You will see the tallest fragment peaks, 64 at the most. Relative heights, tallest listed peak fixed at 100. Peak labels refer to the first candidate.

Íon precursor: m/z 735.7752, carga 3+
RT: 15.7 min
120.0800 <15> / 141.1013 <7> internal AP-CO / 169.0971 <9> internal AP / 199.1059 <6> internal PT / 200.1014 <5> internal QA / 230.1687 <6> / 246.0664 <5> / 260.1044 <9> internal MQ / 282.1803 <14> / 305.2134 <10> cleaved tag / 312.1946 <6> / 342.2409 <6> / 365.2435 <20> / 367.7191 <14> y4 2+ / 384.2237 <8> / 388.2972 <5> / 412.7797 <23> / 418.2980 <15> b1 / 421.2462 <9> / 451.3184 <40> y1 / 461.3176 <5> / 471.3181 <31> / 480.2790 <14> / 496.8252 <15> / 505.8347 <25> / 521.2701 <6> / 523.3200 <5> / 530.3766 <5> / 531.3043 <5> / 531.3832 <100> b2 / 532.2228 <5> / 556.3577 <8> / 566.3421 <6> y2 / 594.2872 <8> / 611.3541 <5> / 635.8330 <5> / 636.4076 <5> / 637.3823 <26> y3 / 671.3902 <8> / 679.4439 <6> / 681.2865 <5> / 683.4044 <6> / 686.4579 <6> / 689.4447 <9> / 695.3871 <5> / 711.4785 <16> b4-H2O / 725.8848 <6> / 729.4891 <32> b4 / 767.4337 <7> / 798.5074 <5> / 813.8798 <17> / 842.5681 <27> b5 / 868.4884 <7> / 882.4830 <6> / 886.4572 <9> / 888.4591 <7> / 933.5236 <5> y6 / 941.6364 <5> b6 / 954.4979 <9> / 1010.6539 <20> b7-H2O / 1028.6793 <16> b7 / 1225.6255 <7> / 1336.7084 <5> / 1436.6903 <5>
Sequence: (+304.21)-LIPTLVSIMQAPADK(+304.21)
Assignment confidence: confident, 99%
PTMs: a TMTpro tag on the N-terminus and a TMTpro tag on K15 | Chemical formula: C88[13C]14H175N19[15N]4O27S | Theoretical neutral mass: 2204.3100 Da | Precursor mass error: -2.8 ppm | Bond coverage: 11 of 14 | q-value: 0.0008 | Protein: Importin-9 (IPO9, Q96P70) | Location: 647-661 | Protein's organism: Homo sapiens | Measured neutral mass: 2204.304 Da | Residues whose order the peaks leave open: P3-T4, I8-M9, Q10-A11

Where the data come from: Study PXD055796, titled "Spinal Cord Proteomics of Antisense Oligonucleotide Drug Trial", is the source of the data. The sample comes from Homo sapiens. Sample details: run type: fraction series; material: spinal cord tissue; extract: high-pH reversed-phase peptide fraction; fraction: 55. Protein cleavage by trypsin. Acquired on Orbitrap Astral with HCD.